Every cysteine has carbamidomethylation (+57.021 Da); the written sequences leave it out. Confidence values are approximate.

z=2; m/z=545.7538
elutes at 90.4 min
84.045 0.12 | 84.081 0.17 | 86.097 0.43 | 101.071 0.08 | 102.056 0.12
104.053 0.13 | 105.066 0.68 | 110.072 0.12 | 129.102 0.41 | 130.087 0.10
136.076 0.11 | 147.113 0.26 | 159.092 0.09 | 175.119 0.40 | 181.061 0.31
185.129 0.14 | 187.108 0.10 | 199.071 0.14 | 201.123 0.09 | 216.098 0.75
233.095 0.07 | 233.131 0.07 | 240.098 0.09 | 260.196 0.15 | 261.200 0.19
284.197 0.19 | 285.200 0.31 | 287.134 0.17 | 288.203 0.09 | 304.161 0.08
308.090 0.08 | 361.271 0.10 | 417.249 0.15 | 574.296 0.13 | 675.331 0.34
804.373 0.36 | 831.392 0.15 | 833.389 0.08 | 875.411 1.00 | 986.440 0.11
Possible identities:
  SQAEEELER	99%
Modifications: none
Chemical formula: C43H71N13O20
Error: -0.7 ppm
Intensity explained: 49%
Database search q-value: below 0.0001
Source protein: Myc box-dependent-interacting protein 1 (bin1a, A0A8M3B2G2)
Position in protein: 204-212
Organism: Danio rerio
Precursor neutral mass: 1089.493 Da
Order not shown by the fragments: S1-Q2
Assignments: E-H2O immonium 84.045, L/I immonium 86.097, Q immonium 101.071, E immonium 102.056, y1 175.119, b2-NH3 199.071, b2 216.098, b3 287.134, y2 304.161, y3 417.249, y5 675.331, y6 804.373, y7 875.411, y8-NH3 986.440

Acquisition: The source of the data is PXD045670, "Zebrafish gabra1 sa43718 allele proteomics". The sample material stems from Danio rerio. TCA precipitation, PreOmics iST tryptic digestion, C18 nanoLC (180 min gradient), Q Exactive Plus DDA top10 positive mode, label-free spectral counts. Conditions of this sample: material: whole brain homogenate. Cleavage enzyme: trypsin.